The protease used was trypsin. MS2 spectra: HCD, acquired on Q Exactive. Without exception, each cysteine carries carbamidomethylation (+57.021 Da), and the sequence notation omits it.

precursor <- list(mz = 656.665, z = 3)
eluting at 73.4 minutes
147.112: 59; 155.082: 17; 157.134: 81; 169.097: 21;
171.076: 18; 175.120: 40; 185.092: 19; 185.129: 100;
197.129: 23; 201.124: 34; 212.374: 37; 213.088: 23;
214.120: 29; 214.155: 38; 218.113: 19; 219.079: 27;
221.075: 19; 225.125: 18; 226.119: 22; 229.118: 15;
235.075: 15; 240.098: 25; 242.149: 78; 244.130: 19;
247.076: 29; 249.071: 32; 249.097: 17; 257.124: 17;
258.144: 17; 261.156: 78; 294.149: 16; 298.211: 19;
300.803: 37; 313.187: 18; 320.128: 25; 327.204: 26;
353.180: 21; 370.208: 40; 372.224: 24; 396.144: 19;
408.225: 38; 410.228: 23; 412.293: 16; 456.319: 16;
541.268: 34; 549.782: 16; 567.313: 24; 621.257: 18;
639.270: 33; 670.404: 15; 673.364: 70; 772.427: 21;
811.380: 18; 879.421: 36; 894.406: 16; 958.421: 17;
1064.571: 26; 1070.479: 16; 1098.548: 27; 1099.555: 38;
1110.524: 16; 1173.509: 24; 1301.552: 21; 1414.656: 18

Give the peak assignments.
147.11 y1, 157.13 a2, 185.13 b2, 258.14 y2-H2O, 298.21 b3, 313.19 int(ALQ), 370.21 int(LQQ), 567.31 y4, 811.38 y6, 958.42 y7, 1173.51 y9, 1301.55 y10, 1414.66 y11

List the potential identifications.
1) LALQQLQSQM[Oxidation]EDYKEK [very high]

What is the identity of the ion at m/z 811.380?
You are looking at y6 at m/z 811.380, which corresponds to the last 6 residues (EDYKEK), charge 1+.

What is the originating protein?
Cingulin (Cgn, A0ABK0LBY8), residues 877 to 892.